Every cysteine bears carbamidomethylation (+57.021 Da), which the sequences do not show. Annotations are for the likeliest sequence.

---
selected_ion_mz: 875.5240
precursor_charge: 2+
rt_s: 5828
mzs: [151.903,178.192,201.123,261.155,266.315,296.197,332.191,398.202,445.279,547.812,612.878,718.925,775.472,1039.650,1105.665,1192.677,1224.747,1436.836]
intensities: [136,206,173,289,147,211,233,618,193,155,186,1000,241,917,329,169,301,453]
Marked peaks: 261.155 (y2); 332.191 (y3); 445.279 (y4); 1039.650 (y10); 1224.747 (y12); 612.878 (y12(2+)); 1436.836 (y14); 718.925 (y14(2+)); 775.472 (y15(2+)); 201.123 (b2); 1192.677 (b12); 296.197 (b3-H2O); 398.202 (internal PN[Deamidated]GK)
What it could be:
1) LSLPN[Deamidated]GKPVSVVLLANK: 98%
Molecular formula: C80H140N20O23 | Calculated mass: 1749.0400 Da | Matched intensity: 84% | Cleavages seen: 8 of 16 | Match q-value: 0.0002 | From protein: Ras-related protein Rab-38 (RAB38, P57729) | Residues: 112-128 | Neutral mass: 1749.033 Da

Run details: The sample comes from Homo sapiens. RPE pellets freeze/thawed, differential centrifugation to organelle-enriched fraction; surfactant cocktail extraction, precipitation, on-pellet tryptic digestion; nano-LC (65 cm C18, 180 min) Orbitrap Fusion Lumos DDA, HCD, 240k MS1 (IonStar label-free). Recorded for this sample: material: retinal pigment epithelium, organelle-enriched fraction; clinical group: early AMD (Minnesota Grading System stage 2). Digestion was done with trypsin. The experiment used Orbitrap Fusion Lumos as its mass spectrometer.